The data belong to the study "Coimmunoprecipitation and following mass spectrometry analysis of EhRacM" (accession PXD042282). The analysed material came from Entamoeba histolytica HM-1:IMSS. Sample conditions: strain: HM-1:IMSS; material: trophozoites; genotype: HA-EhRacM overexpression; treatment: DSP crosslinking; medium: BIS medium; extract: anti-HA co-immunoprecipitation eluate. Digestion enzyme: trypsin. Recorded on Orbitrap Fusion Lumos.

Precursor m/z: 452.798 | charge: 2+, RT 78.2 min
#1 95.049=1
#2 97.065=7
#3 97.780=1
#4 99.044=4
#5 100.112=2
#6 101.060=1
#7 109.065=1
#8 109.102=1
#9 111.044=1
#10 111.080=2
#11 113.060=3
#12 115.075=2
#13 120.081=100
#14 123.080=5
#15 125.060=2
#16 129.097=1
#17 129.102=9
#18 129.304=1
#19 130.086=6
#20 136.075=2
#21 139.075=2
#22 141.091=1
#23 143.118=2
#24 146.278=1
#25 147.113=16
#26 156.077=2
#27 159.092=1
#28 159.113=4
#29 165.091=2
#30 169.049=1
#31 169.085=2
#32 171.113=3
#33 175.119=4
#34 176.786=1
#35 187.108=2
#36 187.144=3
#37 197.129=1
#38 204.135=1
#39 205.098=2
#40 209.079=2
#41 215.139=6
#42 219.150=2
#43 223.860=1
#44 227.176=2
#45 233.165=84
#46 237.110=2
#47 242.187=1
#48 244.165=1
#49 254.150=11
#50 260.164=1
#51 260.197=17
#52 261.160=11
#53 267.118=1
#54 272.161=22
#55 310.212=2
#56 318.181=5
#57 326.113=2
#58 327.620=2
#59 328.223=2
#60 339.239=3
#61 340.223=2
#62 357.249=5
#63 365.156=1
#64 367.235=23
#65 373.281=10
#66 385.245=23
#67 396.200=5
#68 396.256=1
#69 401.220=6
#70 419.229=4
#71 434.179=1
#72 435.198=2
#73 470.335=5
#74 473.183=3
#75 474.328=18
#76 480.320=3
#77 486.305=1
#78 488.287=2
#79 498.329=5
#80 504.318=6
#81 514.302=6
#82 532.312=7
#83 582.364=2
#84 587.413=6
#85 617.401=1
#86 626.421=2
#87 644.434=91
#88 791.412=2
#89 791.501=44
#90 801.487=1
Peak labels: [(147.113, "y1"), (260.197, "y2"), (373.281, "y3"), (474.328, "y4"), (587.413, "y5"), (644.434, "y6"), (791.501, "y7"), (396.256, "y7^2"), (261.160, "b2"), (318.181, "b3"), (532.312, "b5"), (129.102, "y1-H2O"), (130.086, "y1-NH3"), (242.187, "y2-H2O"), (626.421, "y6-H2O"), (514.302, "b5-H2O"), (233.165, "a2"), (504.318, "a5"), (143.118, "int(GI-CO)"), (171.113, "int(GI)"), (187.144, "int(IT-CO)"), (197.129, "int(IT-H2O)"), (205.098, "int(FG)"), (215.139, "int(IT)"), (227.176, "int(LL)"), (254.150, "int(GIT-H2O)"), (272.161, "int(GIT)"), (310.212, "int(ITL-H2O)"), (328.223, "int(ITL)"), (385.245, "int(GITL)"), (419.229, "int(FGIT)"), (120.081, "immonium F")]
Candidate: LFGITLLK
Probability correct: 99%
Close rivals: nothing close
Modified residues: none
Theoretical neutral mass: 903.5793 Da
Species: Entamoeba histolytica
Observed mass: 903.581 Da
Order not shown by the fragments: none